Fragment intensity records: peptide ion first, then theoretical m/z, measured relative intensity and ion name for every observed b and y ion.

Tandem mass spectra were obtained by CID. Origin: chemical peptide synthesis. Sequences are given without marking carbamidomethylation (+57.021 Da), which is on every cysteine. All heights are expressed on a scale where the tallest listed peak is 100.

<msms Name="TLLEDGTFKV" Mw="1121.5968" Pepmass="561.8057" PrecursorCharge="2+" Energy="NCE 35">
<mass_to_charge>215.1390 246.1812 276.1630 328.2231 393.2496 398.1978 454.7398 457.2657 494.2973 503.2662 511.2819 551.3188 572.2926 629.3141 666.3457 730.3618 795.3883 877.4302 908.4724 1005.5251</mass_to_charge>
<y>31 5 4 13 6 1 20 10 20 45 5 7 3 2 12 4 28 27 100 15</y>
<annotation>"b2" "y2" "y5^2" "b3" "y3" "y7^2" "y8^2" "b4" "y4" "b9^2" "y9^2" "y5" "b5" "b6" "y6" "b7" "y7" "b8" "y8" "b9"</annotation>
</msms>

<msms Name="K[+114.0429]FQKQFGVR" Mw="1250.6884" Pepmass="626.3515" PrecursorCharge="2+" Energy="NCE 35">
<mass_to_charge>239.6423 274.1874 303.6715 331.2088 387.7165 390.2136 431.7483 461.2507 478.2773 489.7614 505.2825 518.2722 539.2957 606.3358 646.3671 734.4308 774.4257 862.4894 921.4941 978.5156 1009.5578 1077.5840</mass_to_charge>
<y>5 4 1 23 2 34 4 5 59 2 13 45 14 75 10 81 13 100 14 7 24 24</y>
<annotation>"y4^2" "y2" "y5^2" "y3" "b5^2" "b2" "y7^2" "b6^2" "y4" "b7^2" "y8^2" "b3" "b8^2" "y5" "b4" "y6" "b5" "y7" "b6" "b7" "y8" "b8"</annotation>
</msms>

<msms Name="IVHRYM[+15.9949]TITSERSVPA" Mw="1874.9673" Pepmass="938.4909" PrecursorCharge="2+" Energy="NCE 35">
<mass_to_charge>350.2187 480.2614 506.3198 529.3093 530.7853 566.3026 609.8186 658.3519 669.3831 674.3399 745.3839 752.3904 763.8852 795.9065 816.4185 832.4147 845.4407 846.4316 881.9489 893.9670 917.4662 959.5156 1030.5503 1060.5634 1131.5979 1207.5988 1218.6300 1347.6726 1370.6620</mass_to_charge>
<y>14 4 29 84 14 6 4 14 14 10 37 80 65 88 24 18 100 45 6 35 16 27 20 37 6 10 8 43 33</y>
<annotation>"b3" "y9^2" "b4" "y5" "y10^2" "b9^2" "b10^2" "y6" "b5" "b11^2" "y7" "b12^2" "y13^2" "b13^2" "b6" "y14^2" "b14^2" "y8" "y15^2" "b15^2" "b7" "y9" "b8" "y10" "b9" "y11" "b10" "b11" "y12"</annotation>
</msms>

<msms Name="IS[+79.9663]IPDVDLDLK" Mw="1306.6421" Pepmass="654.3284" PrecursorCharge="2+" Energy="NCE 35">
<mass_to_charge>260.1969 281.0897 375.2238 394.1738 409.2187 457.7451 488.3079 491.2265 514.2871 597.7863 603.3348 606.2535 702.4033 820.3488 914.4829 933.4329 1027.5670 1048.4598 1161.5439</mass_to_charge>
<y>5 1 3 4 1 6 5 5 12 10 13 100 3 3 44 1 4 5 2</y>
<annotation>"y2" "b2" "y3" "b3" "y7^2" "y8^2" "y4" "b4" "y9^2" "y10^2" "y5" "b5" "y6" "b7" "y8" "b8" "y9" "b9" "b10"</annotation>
</msms>

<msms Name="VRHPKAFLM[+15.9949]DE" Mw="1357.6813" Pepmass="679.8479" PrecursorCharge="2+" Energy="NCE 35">
<mass_to_charge>256.1768 263.0874 345.2139 393.2357 410.1228 418.7481 435.2073 475.2902 483.7337 490.2885 523.2068 548.8079 552.2631 606.3214 618.3834 630.3137 670.2753 689.4205 741.3124 836.4890 869.4073 949.5731 966.4601 1103.5190</mass_to_charge>
<y>7 4 2 20 10 2 2 8 16 6 14 24 1 100 39 12 20 13 11 20 5 20 25 10</y>
<annotation>"b2" "y2" "b6^2" "b3" "y3" "b7^2" "y7^2" "b8^2" "y8^2" "b4" "y4" "b9^2" "y9^2" "b10^2" "b5" "y10^2" "y5" "b6" "y6" "b7" "y7" "b8" "y8" "y9"</annotation>
</msms>

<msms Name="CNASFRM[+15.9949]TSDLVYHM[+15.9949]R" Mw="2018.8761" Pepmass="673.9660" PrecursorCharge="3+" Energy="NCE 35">
<mass_to_charge>230.1103 275.0808 311.6419 322.1544 346.1180 361.1761 417.7182 433.1500 459.2133 475.2317 492.7049 518.7477 536.2209 569.2715 580.2184 593.7344 622.2766 642.7892 650.2764 699.8107 720.8398 721.3450 781.3423 794.3740 834.4291 837.8900 849.8718 873.4085 923.3895 930.4300 949.4560 1036.4880 1071.4346 1186.4615 1299.5457 1398.6140</mass_to_charge>
<y>8 8 16 12 8 8 32 8 36 4 4 4 8 4 8 60 100 32 44 16 8 52 8 12 12 40 20 56 8 8 12 4 8 20 8 4</y>
<annotation>"y3^2" "b2" "y4^2" "y2" "b3" "y5^2" "y6^2" "b4" "y3" "y7^2" "b8^2" "y8^2" "b9^2" "y9^2" "b5" "b10^2" "y4" "y10^2" "b11^2" "b12^2" "y11^2" "y5" "b13^2" "y12^2" "y6" "y13^2" "b14^2" "y14^2" "b15^2" "y15^2" "y7" "y8" "b9" "b10" "b11" "b12"</annotation>
</msms>

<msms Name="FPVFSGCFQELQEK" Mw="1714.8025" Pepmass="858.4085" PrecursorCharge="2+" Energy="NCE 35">
<mass_to_charge>276.1554 344.1969 404.2140 461.2375 491.2653 517.2980 541.2527 569.7635 578.2973 613.2795 635.3188 646.3406 686.8137 736.3480 774.3992 795.3494 921.4677 942.4178 1070.4764 1081.4983 1138.5198 1199.5190 1225.5518 1312.6030 1372.6201 1440.6616 1471.6886 1568.7413 1569.7042</mass_to_charge>
<y>8 21 8 8 12 12 8 17 12 8 8 17 12 21 25 21 17 17 17 17 75 21 83 21 100 29 25 33 25</y>
<annotation>"y2" "b3" "y3" "y7^2" "b4" "y4" "y8^2" "y9^2" "b5" "y10^2" "b6" "y5" "y11^2" "y12^2" "y6" "b7" "y7" "b8" "b9" "y8" "y9" "b10" "y10" "b11" "y11" "b12" "y12" "y13" "b13"</annotation>
</msms>